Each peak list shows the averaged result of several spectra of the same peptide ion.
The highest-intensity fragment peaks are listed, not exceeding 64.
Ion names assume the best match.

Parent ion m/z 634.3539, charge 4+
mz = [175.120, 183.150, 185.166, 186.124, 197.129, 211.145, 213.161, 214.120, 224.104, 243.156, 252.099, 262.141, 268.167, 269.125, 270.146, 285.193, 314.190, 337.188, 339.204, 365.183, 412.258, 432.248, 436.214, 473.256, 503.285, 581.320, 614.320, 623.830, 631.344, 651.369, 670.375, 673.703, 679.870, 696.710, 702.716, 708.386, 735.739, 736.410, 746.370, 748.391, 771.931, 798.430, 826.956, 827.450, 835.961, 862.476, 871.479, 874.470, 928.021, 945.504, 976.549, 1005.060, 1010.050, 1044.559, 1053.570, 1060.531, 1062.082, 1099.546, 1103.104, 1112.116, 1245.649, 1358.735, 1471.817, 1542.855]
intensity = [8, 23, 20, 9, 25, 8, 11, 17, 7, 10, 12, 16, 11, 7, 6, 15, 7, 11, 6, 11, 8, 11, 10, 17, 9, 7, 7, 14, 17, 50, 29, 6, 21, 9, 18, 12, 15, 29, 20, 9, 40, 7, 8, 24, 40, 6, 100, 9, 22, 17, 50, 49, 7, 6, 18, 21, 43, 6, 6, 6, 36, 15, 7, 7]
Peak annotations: y2 at 262.141, y4 at 432.248, y5 at 503.285, y6 at 631.344, y7 at 746.370, y8 at 874.470, y9 at 945.504, y9(2+) at 473.256, y10 at 1060.531, y12 at 1245.649, y13 at 1358.735, y13(2+) at 679.870, y14 at 1471.817, y14(2+) at 736.410, y15 at 1542.855, y15(2+) at 771.931, y16(2+) at 835.961, y17(2+) at 871.479, y17(3+) at 581.320, y18(2+) at 928.021, y19(2+) at 976.549, y19(3+) at 651.369, y20(2+) at 1005.060, y20(3+) at 670.375, y21(2+) at 1062.082, y21(3+) at 708.386, b5 at 412.258, y6-NH3 at 614.320, y16-H2O(2+) at 826.956, y16-NH3(2+) at 827.450, y17-H2O(2+) at 862.476, y21-NH3(2+) at 1053.570, y22-NH3(2+) at 1103.104, int PI-CO at 183.150, int GK at 186.124, int PI at 211.145, int VN at 214.120, int GPI at 268.167, int NGP at 269.125, int GPIA at 339.204
Rank 1: AVAAVNGPIAQALIGKDAKDQAGIDK
Match confidence: almost certain
Modified residues: none | Molecular formula: C110H188N32O36 | Monoisotopic mass: 2533.3864 Da | Explained intensity: 77% | Bonds covered: 18 of 25 | Protein: Enolase (eno, P0A6P9) | Residues: 67-92 | Protein's organism: Escherichia coli | Stretches of unproven order: A1-V5, G15-K16, G23-I24, D25-K26

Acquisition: In terms of species, the sample is from Escherichia coli. The technique used to fragment the peptides was HCD.